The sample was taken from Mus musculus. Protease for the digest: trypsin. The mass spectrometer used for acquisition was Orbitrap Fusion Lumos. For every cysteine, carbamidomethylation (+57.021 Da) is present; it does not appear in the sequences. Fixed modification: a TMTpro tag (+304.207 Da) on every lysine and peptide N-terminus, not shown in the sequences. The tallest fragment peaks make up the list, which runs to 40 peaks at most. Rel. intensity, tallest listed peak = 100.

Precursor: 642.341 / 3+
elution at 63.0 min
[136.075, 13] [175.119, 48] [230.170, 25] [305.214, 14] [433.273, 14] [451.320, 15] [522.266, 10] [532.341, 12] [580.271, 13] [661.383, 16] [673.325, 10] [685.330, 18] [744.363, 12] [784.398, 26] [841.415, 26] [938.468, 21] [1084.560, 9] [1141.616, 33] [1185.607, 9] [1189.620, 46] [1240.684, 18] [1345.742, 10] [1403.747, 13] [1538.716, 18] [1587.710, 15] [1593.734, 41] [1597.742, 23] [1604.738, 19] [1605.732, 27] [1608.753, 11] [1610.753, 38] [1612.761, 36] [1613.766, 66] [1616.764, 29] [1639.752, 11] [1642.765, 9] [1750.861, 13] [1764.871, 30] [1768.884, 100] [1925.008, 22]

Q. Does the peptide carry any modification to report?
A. None to report.

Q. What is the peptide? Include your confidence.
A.
  CDKEVYFAER (confidence 99%)

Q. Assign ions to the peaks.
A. y1 = 175.119, y4 = 522.266, y5 = 685.330, y6 = 784.398, y8 = 1345.742, b2 = 580.271, b4 = 1141.616, b5 = 1240.684, b6 = 1403.747, precursor = 1925.008, imm. Y = 136.075, tag ion = 305.214